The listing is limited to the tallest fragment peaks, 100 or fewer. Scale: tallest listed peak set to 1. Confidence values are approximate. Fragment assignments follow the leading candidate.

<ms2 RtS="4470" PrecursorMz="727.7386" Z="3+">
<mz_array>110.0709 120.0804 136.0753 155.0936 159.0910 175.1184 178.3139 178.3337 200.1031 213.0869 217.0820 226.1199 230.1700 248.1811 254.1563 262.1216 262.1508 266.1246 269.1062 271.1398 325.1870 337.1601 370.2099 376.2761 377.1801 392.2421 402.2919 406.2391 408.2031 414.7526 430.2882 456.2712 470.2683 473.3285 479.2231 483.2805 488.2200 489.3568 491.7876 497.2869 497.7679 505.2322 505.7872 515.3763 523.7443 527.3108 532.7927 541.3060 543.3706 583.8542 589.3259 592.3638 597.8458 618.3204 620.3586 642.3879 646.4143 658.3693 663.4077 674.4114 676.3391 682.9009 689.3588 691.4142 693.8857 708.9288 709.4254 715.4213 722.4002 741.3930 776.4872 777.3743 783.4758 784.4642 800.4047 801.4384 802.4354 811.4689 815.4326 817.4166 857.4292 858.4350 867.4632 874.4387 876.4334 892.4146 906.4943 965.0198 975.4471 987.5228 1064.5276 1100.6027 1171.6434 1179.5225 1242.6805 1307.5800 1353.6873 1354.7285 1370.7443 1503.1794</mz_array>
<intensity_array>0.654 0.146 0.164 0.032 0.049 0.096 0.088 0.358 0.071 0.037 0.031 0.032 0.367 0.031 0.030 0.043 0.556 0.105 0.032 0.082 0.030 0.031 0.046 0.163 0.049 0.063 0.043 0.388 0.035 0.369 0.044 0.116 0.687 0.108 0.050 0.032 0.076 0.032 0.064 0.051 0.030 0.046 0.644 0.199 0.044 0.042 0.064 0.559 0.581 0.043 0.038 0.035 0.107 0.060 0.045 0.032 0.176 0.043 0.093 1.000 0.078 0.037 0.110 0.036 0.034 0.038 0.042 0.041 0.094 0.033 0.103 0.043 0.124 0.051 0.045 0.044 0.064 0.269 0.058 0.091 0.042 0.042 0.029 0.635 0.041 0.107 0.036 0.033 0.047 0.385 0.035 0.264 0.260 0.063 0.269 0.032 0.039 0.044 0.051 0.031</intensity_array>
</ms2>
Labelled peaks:
175.1184	y1 +R
262.1508	y2 +S
377.1801	y3 +D
505.2322	y4 +Q
618.3204	y5 +L
689.3588	y6 +A
817.4166	y7 +Q
874.4387	y8 +G
987.5228	y9 +L
1100.6027	y10 +L
1171.6434	y11 +A
1242.6805	y12 +A
1370.7443	y13 +Q
430.2882	b1 +[TMT6plex]-K[Lactyl]
543.3706	b2 +L
674.4114	b3 +M
811.4689	b4 +H
406.2391	b4(2+)
470.2683	b5(2+) +Q
505.7872	b6(2+) +A
541.3060	b7(2+) +A
597.8458	b8(2+) +L
682.9009	b10(2+) +LG
867.4632	y16-18(2+)
532.7927	b7-17(2+)
402.2919	a1
515.3763	a2
646.4143	a3
783.4758	a4
200.1031	internal QA
266.1246	internal HQ
269.1062	internal MH
271.1398	internal QAA
337.1601	internal HQA
370.2099	internal LGQA
110.0709	immonium H
230.1700	cleaved tag
Possible identities:
#1 [TMT6plex]-K[Lactyl]LMHQAALLGQALQDSR, moderate, 75%
Precursor neutral mass: 2180.194 Da

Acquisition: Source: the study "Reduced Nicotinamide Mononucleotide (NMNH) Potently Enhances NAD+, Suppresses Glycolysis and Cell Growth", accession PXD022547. The sample was sourced from Homo sapiens. Sample conditions: material: cultured cells. Enzyme: trypsin. Spectra were recorded on Orbitrap Fusion Lumos using HCD fragmentation.